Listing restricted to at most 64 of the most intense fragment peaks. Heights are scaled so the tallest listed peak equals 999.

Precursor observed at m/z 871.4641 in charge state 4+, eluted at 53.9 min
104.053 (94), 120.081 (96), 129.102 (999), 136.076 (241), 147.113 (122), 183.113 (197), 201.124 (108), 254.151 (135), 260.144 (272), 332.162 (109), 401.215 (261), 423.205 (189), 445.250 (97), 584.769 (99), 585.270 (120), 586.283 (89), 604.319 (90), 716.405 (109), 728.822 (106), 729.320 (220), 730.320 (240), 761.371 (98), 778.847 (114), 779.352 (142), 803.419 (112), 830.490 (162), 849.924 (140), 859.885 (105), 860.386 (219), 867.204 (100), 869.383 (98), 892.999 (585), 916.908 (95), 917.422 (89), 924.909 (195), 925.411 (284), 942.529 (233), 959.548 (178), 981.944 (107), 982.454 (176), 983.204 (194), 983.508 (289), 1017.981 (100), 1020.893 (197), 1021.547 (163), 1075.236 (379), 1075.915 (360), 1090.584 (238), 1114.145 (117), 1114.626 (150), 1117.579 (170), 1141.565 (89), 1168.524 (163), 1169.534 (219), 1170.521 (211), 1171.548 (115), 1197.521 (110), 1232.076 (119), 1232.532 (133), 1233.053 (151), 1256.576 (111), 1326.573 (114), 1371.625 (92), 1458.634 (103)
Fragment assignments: {"104.053": "M immonium", "120.081": "F immonium", "129.102": "y(1)-H2O", "136.076": "Y immonium", "147.113": "y(1)", "260.144": "b(2)", "423.205": "b(3)", "830.490": "y(8)", "849.924": "b(14)²⁺", "867.204": "parent-NH3⁴⁺", "892.999": "y(16)²⁺", "942.529": "y(17)²⁺", "959.548": "y(9)", "1020.893": "y(27)³⁺", "1075.236": "y(28)³⁺", "1090.584": "y(10)", "1256.576": "b(10)"}
ID: MKYLTDDEFINTKVPEIINKMESELGALIK (confidence 90%)
Elemental formula: C156H256N36O49S2
Theoretical neutral mass: 3481.8088 Da
Precursor error: +5.3 ppm
Matched intensity: 38%
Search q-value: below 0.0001

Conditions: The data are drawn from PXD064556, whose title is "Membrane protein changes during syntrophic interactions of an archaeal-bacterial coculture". The study covers Nitratidesulfovibrio vulgaris str. Hildenborough and Methanococcus maripaludis S2. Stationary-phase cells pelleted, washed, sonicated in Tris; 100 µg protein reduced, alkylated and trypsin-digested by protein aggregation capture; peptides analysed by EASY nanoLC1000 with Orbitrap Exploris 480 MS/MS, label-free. The sample: treatment: monoculture; material: whole cells; medium: CCMA medium, anaerobic, 37 °C; time: stationary phase. Protein cleavage by trypsin. Run on Orbitrap Exploris 480, fragmented with HCD.